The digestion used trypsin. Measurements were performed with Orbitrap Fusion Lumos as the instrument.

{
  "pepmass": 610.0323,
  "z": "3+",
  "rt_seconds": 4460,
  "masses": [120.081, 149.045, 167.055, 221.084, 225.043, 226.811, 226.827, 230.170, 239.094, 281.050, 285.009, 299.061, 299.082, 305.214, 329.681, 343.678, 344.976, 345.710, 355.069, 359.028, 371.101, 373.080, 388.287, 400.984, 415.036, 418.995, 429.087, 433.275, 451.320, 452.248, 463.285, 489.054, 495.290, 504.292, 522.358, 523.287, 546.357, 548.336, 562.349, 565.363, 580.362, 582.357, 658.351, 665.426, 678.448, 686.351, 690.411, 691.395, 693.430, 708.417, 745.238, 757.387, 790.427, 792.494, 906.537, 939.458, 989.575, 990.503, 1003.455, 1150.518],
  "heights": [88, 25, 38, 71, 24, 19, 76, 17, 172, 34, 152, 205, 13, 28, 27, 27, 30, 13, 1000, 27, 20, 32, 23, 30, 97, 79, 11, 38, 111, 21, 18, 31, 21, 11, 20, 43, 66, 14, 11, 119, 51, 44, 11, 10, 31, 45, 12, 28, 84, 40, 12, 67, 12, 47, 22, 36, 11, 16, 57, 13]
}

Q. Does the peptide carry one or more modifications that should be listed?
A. Yes, this peptide carries a TMTpro tag on the N-terminus and a TMTpro tag on K10.

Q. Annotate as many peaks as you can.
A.
* 451.320 = y1 +K[TMTpro]
* 580.362 = y2 +E
* 708.417 = y3 +Q
* 433.275 = b1 +[TMTpro]-Q
* 546.357 = b2 +L
* 693.430 = b3 +F
* 792.494 = b4 +V
* 906.537 = b5 +N
* 562.349 = y2-H2O
* 690.411 = y3-H2O
* 691.395 = y3-NH3
* 345.710 = y3-H2O++
* 989.575 = b6-H2O
* 665.426 = a3
* 120.081 = imm. F
* 305.214 = whole tag

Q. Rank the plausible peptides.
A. [TMTpro]-QLFVNTLQEK[TMTpro], 99%
Likely also present: [TMTpro]-M[Oxidation]AYAMDFINK[TMTpro] (3+), giving b2 523.287, y2 565.363, y3 678.448, b3 686.351, b4 757.387, b6 1003.455, b7 1150.518